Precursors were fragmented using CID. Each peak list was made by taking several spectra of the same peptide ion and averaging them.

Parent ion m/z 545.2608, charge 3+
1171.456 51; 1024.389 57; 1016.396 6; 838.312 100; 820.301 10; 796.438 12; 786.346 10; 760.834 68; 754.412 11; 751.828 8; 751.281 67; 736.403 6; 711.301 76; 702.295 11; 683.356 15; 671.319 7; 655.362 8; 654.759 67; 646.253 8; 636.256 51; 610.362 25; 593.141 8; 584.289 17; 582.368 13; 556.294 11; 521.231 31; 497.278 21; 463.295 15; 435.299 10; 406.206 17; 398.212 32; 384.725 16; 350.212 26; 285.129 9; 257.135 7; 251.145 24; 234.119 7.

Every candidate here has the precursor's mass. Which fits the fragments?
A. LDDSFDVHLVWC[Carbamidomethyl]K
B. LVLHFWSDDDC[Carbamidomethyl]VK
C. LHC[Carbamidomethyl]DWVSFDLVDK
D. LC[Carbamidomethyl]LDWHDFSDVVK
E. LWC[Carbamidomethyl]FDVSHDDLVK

Candidate B: LVLHFWSDDDC[Carbamidomethyl]VK.

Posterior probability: 0.99
Marked peaks: 406.206 [y3+]; 521.231 [y4+]; 636.256 [y5+]; 751.281 [y6+]; 838.312 [y7+]; 1024.389 [y8+]; 1171.456 [y9+]; 654.759 [y10++]; 711.301 [y11++]; 760.834 [y12++]; 463.295 [b4+]; 610.362 [b5+]; 796.438 [b6+]; 820.301 [y7-H2O+]; 702.295 [y11-H2O++]; 751.828 [y12-H2O++]; 435.299 [a4+]; 582.368 [a5+]; 251.145 [int(LH)]; 257.135 [int(HF-CO)]; 285.129 [int(HF)]; 350.212 [int(VLH)]; 398.212 [int(LHF)]; 497.278 [int(VLHF)]; 584.289 [int(LHFW)]